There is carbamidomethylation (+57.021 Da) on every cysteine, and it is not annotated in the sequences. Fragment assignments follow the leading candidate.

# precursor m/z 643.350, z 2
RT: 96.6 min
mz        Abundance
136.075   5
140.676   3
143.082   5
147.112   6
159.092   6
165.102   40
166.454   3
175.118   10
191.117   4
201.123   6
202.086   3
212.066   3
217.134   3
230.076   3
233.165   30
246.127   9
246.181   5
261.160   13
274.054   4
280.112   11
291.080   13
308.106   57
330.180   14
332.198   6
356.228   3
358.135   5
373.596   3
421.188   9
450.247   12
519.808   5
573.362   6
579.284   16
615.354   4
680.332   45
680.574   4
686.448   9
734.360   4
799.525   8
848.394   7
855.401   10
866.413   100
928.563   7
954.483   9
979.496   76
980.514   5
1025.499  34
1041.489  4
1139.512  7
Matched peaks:
147.112 → y1 +K
246.181 → y2 +V
573.362 → y5 +DVL
686.448 → y6 +I
799.525 → y7 +L
928.563 → y8 +E
230.076 → b2 +ND
358.135 → b3 +Q
519.808 → y9-18^2
212.066 → b2-18
Sequences that fit:
#1 NDQELIDVLVK | fairly high
Elemental formula: C56H96N14O20
Calculated monoisotopic mass: 1284.6925 Da
Intensity explained: 9%
Backbone bonds with an ion: 7 of 10
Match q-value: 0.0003
Residues the ladder does not order: N1-D2, D7-L9
Likely co-fragmented peptide: FCIWTEGAFR, charge 2, m/z 643.80; its peaks: y1 175.118, b2 308.106, b3 421.188, y4 450.247, y5 579.284, y6 680.332, y7 866.413, y8 979.496

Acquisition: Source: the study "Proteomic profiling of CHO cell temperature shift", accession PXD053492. The biological material was derived from Cricetulus griseus. The digest was prepared with trypsin. Instrument: Orbitrap Eclipse (fragmentation by HCD).